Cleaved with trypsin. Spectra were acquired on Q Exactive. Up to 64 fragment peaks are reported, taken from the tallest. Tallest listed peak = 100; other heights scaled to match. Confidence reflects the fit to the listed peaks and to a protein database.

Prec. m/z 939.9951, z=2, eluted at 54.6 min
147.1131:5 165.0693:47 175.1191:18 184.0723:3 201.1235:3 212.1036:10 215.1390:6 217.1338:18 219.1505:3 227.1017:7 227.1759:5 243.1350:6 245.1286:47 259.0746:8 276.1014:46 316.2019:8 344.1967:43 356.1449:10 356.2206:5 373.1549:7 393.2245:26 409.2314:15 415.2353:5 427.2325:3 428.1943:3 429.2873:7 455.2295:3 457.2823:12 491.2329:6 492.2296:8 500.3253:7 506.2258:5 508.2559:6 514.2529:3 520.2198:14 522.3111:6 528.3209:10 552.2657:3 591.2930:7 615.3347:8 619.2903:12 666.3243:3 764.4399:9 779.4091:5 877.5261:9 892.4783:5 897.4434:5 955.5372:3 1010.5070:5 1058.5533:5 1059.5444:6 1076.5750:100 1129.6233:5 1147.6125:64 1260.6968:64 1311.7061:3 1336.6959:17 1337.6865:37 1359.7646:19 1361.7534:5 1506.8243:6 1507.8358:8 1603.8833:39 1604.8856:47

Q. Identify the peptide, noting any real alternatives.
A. M[Oxidation]QPFVIAPSILSADFAR (99%)

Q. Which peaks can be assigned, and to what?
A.
175.1191,y1
393.2245,y3
508.2559,y4
666.3243,y6
779.4091,y7
1076.5750,y10
1147.6125,y11
1260.6968,y12
1359.7646,y13
1506.8243,y14
1603.8833,y15
276.1014,b2
373.1549,b3
520.2198,b4
619.2903,b5
1058.5533,y10-H2O
1059.5444,y10-NH3
212.1036,b2-CH4SO
259.0746,b2-NH3
492.2296,a4
591.2930,a5
201.1235,internal SI
217.1338,internal PF-CO
227.1759,internal IL
245.1286,internal PF
344.1967,internal PFV
457.2823,internal PFVI
528.3209,internal PFVIA
1507.8358,y14 13C
1604.8856,y15 13C

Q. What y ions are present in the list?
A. y1, y3, y4, y6, y7, y10, y11, y12, y13, y14 and y15.

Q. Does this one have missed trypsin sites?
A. Zero missed sites.

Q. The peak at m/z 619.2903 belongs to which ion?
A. You are looking at b5 at m/z 619.2903, which corresponds to the first 5 residues (MQPFV), charge 1+.